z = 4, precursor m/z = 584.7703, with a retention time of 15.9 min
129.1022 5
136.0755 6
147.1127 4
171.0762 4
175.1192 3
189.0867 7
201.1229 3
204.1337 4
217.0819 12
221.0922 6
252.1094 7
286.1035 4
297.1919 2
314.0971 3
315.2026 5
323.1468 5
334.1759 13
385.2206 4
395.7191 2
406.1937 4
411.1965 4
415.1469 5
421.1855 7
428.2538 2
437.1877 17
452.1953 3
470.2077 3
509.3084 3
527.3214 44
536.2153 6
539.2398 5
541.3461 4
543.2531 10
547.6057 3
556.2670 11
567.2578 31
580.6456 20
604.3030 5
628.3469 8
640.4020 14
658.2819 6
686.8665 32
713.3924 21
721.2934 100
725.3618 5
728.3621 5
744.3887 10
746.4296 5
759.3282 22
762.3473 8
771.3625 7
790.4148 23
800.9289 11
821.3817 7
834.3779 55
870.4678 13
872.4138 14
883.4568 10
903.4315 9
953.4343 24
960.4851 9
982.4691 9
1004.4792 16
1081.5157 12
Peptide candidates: {"TDSEVTVDM[Oxidation]DKNILTDHSN[Deamidated]GK": "fairly confident"}
Molecular formula: C94H154N26O41S | Calculated mass: 2335.0486 Da | Explained intensity: 13% | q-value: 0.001 | Precursor neutral mass: 2335.052 Da | Residues the ladder does not order: T1-D2, S3-I13, S18-N19
Fragment matches: 147.1127 [y1] | 204.1337 [y2] | 406.1937 [y4] | 543.2531 [y5] | 658.2819 [y6] | 759.3282 [y7] | 872.4138 [y8] | 217.0819 [b2] | 129.1022 [y1-H2O] | 286.1035 [b3-H2O] | 415.1469 [b4-H2O] | 189.0867 [a2]

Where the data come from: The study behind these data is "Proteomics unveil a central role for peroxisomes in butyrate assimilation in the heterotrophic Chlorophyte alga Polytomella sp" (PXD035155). This one is from Polytomella sp. SAG 198.80. Experimental condition: strain: SAG 198.80; material: cells; medium: HAP medium with acetate (1 gC/L); time: exponential growth phase. Proteolysis: trypsin. The experiment used Q Exactive HF as its mass spectrometer.